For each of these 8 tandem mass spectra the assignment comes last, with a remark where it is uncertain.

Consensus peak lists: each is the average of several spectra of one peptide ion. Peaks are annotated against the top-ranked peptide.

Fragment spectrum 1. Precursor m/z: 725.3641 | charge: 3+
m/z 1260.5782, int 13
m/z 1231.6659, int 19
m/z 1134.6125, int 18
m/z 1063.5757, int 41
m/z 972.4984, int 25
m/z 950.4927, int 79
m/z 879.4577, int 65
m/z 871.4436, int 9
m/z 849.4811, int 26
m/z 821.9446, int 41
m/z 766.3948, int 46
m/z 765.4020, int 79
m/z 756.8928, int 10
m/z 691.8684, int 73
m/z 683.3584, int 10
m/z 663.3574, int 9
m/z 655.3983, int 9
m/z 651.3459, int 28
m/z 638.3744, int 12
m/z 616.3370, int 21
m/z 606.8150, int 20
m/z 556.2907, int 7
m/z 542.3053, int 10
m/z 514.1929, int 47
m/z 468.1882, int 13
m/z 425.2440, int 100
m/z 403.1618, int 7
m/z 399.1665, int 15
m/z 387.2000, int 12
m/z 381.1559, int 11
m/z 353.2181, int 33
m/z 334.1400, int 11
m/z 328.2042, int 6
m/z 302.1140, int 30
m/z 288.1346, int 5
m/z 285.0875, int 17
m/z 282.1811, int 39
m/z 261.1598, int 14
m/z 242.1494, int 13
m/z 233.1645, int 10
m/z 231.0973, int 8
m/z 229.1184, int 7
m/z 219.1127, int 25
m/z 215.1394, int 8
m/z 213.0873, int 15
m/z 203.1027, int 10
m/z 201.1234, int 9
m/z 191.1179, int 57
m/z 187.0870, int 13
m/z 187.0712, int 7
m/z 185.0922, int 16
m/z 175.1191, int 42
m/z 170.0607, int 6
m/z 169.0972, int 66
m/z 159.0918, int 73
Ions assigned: y1 +R 175.1191, y5 655.3983, y5²⁺ 328.2042, y7 +GH 849.4811, y7²⁺ 425.2440, y9²⁺ +FD 556.2907, y10²⁺ +T 606.8150, y11²⁺ +I 663.3574, y12²⁺ +G 691.8684, y13²⁺ +F 765.4020, y14²⁺ +L 821.9446, y15²⁺ +D 879.4577, y16²⁺ +W 972.4984, b2 +ET 231.0973, y5-NH3 638.3744, y12-NH3²⁺ 683.3584, y13-NH3²⁺ 756.8928, b2-H2O 213.0873, b3-H2O 399.1665, b4-H2O 514.1929, a2 203.1027, int. DL-CO 201.1234, int. IT 215.1394, int. DL 229.1184, int. LF-CO 233.1645, int. LF 261.1598, int. TW 288.1346, int. WD 302.1140, int. TWD 403.1618, W immonium 159.0918
Assignment: ETWDLFGITFDGHPNLRR - 99%
Taxon: Escherichia coli; Order not shown by the fragments: E1-T2, F10-D11, G12-H13, P14-R17

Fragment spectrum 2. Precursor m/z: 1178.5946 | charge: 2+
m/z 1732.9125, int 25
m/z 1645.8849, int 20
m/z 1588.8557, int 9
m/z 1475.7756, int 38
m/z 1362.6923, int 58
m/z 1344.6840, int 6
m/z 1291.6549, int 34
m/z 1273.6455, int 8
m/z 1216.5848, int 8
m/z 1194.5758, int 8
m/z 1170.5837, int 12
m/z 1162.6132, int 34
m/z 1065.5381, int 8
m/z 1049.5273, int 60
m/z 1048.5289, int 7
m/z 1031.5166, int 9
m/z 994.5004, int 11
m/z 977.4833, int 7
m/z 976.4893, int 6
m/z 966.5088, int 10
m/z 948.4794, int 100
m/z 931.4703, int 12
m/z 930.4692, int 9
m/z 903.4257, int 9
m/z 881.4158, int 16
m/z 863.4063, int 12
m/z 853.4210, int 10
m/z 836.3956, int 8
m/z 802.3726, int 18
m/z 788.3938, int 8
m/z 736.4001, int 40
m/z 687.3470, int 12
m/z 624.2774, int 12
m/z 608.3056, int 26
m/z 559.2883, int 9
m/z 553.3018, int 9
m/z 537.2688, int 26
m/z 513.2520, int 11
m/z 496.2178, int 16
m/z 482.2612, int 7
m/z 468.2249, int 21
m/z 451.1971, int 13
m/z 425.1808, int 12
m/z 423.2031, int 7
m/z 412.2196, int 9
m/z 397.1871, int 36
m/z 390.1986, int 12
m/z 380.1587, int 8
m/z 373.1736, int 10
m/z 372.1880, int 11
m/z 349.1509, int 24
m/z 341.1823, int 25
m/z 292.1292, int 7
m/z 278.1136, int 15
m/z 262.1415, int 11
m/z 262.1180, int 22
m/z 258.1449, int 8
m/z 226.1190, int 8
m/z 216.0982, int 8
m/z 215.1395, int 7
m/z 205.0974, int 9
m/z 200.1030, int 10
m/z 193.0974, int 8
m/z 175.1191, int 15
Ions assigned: y2 +DK 262.1415, y3 +Q 390.1986, y4 +F 537.2688, y5 +A 608.3056, y6 +K 736.4001, y8 +PD 948.4794, y9 +T 1049.5273, y10 +I 1162.6132, y11 +E 1291.6549, y12 +A 1362.6923, y13 +L 1475.7756, y14 +L 1588.8557, y15 +G 1645.8849, y16 +S 1732.9125, y18²⁺ +AQ 966.5088, b2 +FG 205.0974, b3 +G 262.1180, b4 +Y 425.1808, b5 +A 496.2178, b6 +Q 624.2774, b9 +SGL 881.4158, b10 +L 994.5004, b11 +A 1065.5381, b12 +E 1194.5758, y3-H2O 372.1880, y3-NH3 373.1736, y8-H2O 930.4692, y9-H2O 1031.5166, y11-H2O 1273.6455, y12-H2O 1344.6840, b9-H2O 863.4063, b10-H2O 976.4893, a4 397.1871, a5 468.2249, a9 853.4210, int. AQ 200.1030, int. IT 215.1395, int. QS 216.0982, int. SGL 258.1449, int. GGY 278.1136, int. GYA 292.1292, int. PDK 341.1823, int. GGYA 349.1509, int. PDKA 412.2196, int. PDKAF 559.2883, int. PDKAFQ 687.3470, b10-H2O M+1 977.4833
Assignment: FGGYAQSGLLAEITPDKAFQDK - 99%
Taxon: Escherichia coli; Order not shown by the fragments: F1-G2, P15-D16, D21-K22

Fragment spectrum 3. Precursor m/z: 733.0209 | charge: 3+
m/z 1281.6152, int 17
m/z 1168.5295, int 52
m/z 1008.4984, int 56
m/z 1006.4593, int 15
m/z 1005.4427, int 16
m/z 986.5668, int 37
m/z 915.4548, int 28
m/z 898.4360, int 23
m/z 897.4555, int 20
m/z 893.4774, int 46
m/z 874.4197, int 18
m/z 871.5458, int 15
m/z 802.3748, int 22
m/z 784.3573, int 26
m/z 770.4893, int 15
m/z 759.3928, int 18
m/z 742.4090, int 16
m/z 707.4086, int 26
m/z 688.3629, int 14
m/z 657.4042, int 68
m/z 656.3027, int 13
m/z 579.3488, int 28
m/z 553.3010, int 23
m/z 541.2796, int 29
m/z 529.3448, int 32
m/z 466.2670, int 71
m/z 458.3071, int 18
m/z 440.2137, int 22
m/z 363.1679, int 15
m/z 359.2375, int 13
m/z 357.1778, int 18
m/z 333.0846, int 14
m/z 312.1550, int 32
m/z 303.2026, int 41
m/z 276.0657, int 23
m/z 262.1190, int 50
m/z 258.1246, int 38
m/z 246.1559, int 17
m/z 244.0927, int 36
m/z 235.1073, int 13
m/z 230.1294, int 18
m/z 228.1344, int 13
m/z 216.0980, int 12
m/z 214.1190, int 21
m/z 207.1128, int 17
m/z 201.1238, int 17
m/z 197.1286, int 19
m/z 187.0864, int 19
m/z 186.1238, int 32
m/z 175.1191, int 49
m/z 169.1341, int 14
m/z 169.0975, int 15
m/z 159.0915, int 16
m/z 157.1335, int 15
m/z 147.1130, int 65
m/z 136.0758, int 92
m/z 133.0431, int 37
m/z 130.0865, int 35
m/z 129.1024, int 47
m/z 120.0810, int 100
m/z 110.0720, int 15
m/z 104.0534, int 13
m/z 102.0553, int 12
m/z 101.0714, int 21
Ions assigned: y1 +K 147.1130, y3 +GV 303.2026, y4 +Y 466.2670, y5 +I 579.3488, y6 +Q 707.4086, y8 +GE 893.4774, y9 +D 1008.4984, y10 +C[+57.0215] 1168.5295, y11 +L 1281.6152, b2 +FN 262.1190, b3 +T 363.1679, y1-H2O 129.1024, y1-NH3 130.0865, b5-H2O 541.2796, b6-H2O 656.3027, b8-H2O 898.4360, int. PV-CO 169.1341, int. PV 197.1286, int. NT 216.0980, int. C[+57.0215]D 276.0657, int. PVD 312.1550, int. C[+57.0215]DG 333.0846, Q immonium 101.0714, E immonium 102.0553, F immonium 120.0810, C(cam) immonium 133.0431, Y immonium 136.0758
Assignment: FNTPVDQ[+0.9840]LLC[+57.0215]DGEQIYGVK - 55% / FN[+0.9840]TPVDQLLC[+57.0215]DGEQIYGVK - 40%
Taxon: Escherichia coli

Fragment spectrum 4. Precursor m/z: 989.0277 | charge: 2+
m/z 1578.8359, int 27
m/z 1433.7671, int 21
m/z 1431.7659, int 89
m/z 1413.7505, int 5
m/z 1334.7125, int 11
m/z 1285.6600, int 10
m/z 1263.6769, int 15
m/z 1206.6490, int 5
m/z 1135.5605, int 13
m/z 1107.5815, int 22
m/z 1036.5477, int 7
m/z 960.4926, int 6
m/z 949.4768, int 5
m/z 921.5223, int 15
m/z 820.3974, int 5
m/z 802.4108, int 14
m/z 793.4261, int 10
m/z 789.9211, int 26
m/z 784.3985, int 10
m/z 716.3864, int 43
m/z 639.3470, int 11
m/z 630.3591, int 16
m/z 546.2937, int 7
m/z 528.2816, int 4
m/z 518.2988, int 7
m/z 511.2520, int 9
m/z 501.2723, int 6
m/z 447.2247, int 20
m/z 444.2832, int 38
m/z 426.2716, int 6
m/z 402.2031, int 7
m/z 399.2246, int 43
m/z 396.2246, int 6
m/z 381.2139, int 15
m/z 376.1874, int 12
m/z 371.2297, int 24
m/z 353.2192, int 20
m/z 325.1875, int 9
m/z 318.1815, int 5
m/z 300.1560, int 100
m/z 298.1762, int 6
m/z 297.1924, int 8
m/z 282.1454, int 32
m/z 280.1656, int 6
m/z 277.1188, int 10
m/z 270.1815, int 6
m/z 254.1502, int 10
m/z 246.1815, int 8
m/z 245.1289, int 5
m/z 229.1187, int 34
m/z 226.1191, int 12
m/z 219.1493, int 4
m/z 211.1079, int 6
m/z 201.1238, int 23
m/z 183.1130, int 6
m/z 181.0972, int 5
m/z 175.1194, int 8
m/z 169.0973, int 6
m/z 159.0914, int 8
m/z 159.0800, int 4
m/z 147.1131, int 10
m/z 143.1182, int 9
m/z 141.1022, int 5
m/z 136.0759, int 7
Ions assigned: y1 +K 147.1131, y2 +V 246.1815, y4 +PT 444.2832, y5 +W 630.3591, y6 +Y 793.4261, y7 +K 921.5223, y8 +D 1036.5477, y9 +A 1107.5815, y10 +V 1206.6490, y11 +G 1263.6769, y12 +A 1334.7125, y13 +P 1431.7659, y13²⁺ 716.3864, y14 +F 1578.8359, y14²⁺ 789.9211, b2 +EV 229.1187, b3 +A 300.1560, b4 +V 399.2246, b5 +F 546.2937, y4-H2O 426.2716, y13-H2O 1413.7505, b2-H2O 211.1079, b3-H2O 282.1454, b4-H2O 381.2139, b5-H2O 528.2816, a2 201.1238, a4 371.2297, a5 518.2988, int. PA-CO 141.1022, int. PA 169.0973, int. PAG 226.1191, int. FP 245.1289, int. VAV 270.1815, int. PTV-H2O 280.1656, int. PTV 298.1762, int. AVF 318.1815, int. PAGV 325.1875, int. PAGVA 396.2246, int. PAGVAD 511.2520, Y immonium 136.0759, W immonium 159.0914
Assignment: EVAVFPAGVADKYWPTVK - 99%
Taxon: Escherichia coli; Order not shown by the fragments: E1-V2, P15-T16

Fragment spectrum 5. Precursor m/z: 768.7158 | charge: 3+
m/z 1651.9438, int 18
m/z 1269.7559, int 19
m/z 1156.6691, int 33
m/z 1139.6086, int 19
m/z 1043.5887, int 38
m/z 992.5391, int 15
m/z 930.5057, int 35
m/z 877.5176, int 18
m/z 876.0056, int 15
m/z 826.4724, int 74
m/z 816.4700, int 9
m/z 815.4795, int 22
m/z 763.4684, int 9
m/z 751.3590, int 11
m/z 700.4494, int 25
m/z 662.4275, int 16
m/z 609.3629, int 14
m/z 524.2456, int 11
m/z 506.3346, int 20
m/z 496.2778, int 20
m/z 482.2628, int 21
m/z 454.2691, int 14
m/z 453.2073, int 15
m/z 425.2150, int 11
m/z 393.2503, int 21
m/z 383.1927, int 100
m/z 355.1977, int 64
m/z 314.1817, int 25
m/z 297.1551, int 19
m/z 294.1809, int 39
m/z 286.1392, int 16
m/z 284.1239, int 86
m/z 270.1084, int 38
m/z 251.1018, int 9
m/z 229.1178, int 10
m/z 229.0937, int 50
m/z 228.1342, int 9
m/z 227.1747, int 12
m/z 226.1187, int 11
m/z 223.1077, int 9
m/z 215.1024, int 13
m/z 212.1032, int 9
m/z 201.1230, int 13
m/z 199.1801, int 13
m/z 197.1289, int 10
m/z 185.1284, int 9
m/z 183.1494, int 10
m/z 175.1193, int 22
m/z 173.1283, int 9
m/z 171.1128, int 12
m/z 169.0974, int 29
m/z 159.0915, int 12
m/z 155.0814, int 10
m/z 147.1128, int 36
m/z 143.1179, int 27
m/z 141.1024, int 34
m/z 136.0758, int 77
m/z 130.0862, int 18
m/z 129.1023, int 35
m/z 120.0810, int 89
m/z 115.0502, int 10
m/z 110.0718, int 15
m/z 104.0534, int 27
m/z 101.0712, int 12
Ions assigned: y1 +K 147.1128, y2 +F 294.1809, y3 +V 393.2503, y3²⁺ 197.1289, y4 +I 506.3346, y6 +GV 662.4275, y7 +T 763.4684, y8 +N 877.5176, y9 +D 992.5391, y10 +F 1139.6086, b2 +GG 115.0502, b3 +N 229.0937, y1-H2O 129.1023, y1-NH3 130.0862, b6-NH3 453.2073, b7-NH3 524.2456, M immonium 104.0534, F immonium 120.0810, Y immonium 136.0758
Assignment: GGNIGAAGSVSYMFDNTGVIVFK - 99%
Taxon: Escherichia coli; Order not shown by the fragments: I4-M13, G18-V19

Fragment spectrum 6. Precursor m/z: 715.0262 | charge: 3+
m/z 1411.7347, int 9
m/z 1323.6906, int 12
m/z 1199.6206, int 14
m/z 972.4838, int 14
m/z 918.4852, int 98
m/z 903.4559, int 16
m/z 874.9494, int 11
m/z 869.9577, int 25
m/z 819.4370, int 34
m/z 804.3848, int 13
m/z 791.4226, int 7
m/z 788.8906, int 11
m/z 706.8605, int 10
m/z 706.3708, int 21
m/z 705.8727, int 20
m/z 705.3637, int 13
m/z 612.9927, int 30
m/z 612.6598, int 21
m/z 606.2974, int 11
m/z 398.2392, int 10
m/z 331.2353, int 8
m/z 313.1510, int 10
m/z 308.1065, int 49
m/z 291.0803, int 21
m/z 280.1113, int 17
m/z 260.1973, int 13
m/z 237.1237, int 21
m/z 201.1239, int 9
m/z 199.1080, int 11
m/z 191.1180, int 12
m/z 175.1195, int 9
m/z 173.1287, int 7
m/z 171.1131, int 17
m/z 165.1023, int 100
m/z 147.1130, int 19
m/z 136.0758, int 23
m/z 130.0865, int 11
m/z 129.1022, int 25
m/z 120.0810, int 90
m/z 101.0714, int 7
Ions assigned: y1 +K 147.1130, y2 +L 260.1973, y3 +A 331.2353, y12²⁺ 705.8727, y15²⁺ +GGI 819.4370, y16²⁺ +T 869.9577, y17²⁺ +P 918.4852, y17³⁺ 612.6598, b2 +FC[+57.0215] 308.1065, y1-H2O 129.1022, y1-NH3 130.0865, a2 280.1113, int. GI 171.1131, int. IS-CO 173.1287, int. PT 199.1080, int. IS 201.1239, int. PTGG 313.1510, F immonium 120.0810, Y immonium 136.0758, y17³⁺ M+1 612.9927, y12²⁺ M+1 706.3708, y12²⁺ M+2 706.8605
Assignment: FC[+57.0215]PTGGISPANYRDYLALK - 90%
Taxon: Escherichia coli; Order not shown by the fragments: F1-C2, G5-I7, S8-L16

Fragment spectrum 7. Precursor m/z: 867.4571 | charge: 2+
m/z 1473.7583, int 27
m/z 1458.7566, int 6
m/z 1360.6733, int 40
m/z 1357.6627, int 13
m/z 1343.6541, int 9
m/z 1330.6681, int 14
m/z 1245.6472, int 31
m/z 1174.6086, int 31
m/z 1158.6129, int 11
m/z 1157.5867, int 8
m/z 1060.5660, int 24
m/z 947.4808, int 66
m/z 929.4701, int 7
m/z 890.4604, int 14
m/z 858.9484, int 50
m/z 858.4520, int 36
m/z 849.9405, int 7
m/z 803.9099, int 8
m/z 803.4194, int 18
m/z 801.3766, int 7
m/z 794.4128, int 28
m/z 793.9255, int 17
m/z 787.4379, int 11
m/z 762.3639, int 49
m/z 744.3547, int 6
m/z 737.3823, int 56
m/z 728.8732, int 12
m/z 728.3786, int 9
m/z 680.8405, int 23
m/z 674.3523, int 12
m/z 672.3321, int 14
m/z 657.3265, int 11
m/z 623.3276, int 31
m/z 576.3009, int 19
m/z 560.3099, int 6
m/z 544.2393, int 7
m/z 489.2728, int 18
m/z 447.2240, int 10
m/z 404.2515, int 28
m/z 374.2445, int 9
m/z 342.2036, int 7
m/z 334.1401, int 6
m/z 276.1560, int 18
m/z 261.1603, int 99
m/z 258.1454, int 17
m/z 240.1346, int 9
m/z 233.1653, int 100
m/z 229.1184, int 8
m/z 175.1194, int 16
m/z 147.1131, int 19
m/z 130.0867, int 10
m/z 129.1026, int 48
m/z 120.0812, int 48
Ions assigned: y1 +K 147.1131, y2 +E 276.1560, y3 +K 404.2515, y5 +GD 576.3009, y7 +GE 762.3639, y8 +K 890.4604, y9 +G 947.4808, y10 +L 1060.5660, y11 +N 1174.6086, y12 +A 1245.6472, y12²⁺ 623.3276, y13 +D 1360.6733, y13²⁺ 680.8405, y14 +L 1473.7583, y14²⁺ 737.3823, y15²⁺ +L 793.9255, b2 +FL 261.1603, b3 +L 374.2445, b4 +D 489.2728, b5 +A 560.3099, b6 +N 674.3523, b7 +L 787.4379, b11 1158.6129, b13 +GD 1330.6681, b14 +K 1458.7566, b15²⁺ +E 794.4128, y1-H2O 129.1026, y1-NH3 130.0867, y2-H2O 258.1454, y7-H2O 744.3547, y9-H2O 929.4701, y11-NH3 1157.5867, y13-NH3 1343.6541, y13-NH3²⁺ 672.3321, y14-H2O²⁺ 728.3786, y14-NH3²⁺ 728.8732, b6-NH3 657.3265, a2 233.1653, precursor-H2O²⁺ 858.4520, precursor-NH3²⁺ 858.9484, int. LD 229.1184, int. LLD 342.2036, F immonium 120.0812
Assignment: FLLDANLGKGEGDKEK - 99%
Taxon: Escherichia coli; Order not shown by the fragments: G10-E11, G12-D13

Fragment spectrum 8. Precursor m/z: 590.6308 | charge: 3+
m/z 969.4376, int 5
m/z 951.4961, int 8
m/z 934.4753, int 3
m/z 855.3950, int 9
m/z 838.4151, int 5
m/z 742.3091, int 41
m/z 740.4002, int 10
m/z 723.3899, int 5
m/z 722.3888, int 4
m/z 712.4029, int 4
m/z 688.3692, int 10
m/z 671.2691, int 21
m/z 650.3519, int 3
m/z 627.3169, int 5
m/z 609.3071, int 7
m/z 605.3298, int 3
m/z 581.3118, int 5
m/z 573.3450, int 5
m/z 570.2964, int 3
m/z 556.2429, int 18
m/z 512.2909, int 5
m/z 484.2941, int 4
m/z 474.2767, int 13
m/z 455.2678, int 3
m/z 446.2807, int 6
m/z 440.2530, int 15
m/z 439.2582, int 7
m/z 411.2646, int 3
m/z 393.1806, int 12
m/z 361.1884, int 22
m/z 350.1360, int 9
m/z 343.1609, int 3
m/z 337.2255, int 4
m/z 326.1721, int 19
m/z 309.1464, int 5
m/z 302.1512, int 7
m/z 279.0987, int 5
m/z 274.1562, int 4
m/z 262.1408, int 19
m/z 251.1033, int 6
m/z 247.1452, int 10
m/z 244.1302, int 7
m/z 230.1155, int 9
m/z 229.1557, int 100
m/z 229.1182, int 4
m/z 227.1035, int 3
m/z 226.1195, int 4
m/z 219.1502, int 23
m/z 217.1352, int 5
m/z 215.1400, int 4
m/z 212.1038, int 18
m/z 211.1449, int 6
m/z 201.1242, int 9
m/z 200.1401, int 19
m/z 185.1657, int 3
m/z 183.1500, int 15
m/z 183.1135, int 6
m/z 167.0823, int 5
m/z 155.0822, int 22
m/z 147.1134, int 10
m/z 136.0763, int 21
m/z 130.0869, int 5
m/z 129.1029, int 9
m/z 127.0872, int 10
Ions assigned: y1 +K 147.1134, y2 +D 262.1408, y3 +M 393.1806, y4 +Y 556.2429, y5 +D 671.2691, y6 +A 742.3091, y7 +I 855.3950, y8 +N 969.4376, b2 +FV 247.1452, b3 +N 361.1884, b4 +L 474.2767, b5 +V 573.3450, b6 +D 688.3692, y1-H2O 129.1029, y1-NH3 130.0869, y2-H2O 244.1302, a2 219.1502, a4 446.2807, int. DLN 343.1609, int. ADY 350.1360, Y immonium 136.0763
Assignment: FVNLVDLNIADYMDK - 99%
Taxon: Escherichia coli; Order not shown by the fragments: F1-V2

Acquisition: Sample source (organism): Escherichia coli. Dissociation method: HCD.